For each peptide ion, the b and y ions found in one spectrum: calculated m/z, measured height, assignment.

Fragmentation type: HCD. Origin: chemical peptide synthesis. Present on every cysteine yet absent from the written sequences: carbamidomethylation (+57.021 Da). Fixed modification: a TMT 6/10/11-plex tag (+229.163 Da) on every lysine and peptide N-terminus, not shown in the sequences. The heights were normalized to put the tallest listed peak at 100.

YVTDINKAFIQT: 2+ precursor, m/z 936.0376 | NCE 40
120.066 2 y1
248.124 3 y2
393.234 100 b1
492.302 37 b2
593.350 10 b3
646.884 28 b7++
682.403 27 b8++
690.390 4 y10++
708.377 61 b4
755.937 16 b9++
812.479 3 b10++
821.461 11 b5
876.508 2 b11++
935.504 9 b6
1050.615 2 y7
1163.699 2 y8
1292.761 1 b7

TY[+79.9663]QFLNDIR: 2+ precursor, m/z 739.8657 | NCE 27
175.119 11 y1
288.203 100 y2
331.218 2 b1
403.230 2 y3
517.273 2 y4
574.248 1 b2
630.357 2 y5
702.306 3 b3
777.425 2 y6
849.375 4 b4
962.459 4 b5
1076.502 2 b6
1191.528 46 b7
1304.613 4 b8

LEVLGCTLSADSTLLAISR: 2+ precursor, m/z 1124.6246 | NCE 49
175.119 22 y1
262.151 7 y2
343.254 53 b1
375.235 3 y3
446.272 5 y4
472.297 100 b2
559.356 3 y5
571.365 33 b3
672.440 3 y6
684.449 18 b4
741.471 14 b5
773.488 2 y7
860.520 11 y8
901.501 9 b6
1002.549 6 b7
1133.616 1 y11
1202.665 1 b9
1246.700 1 y12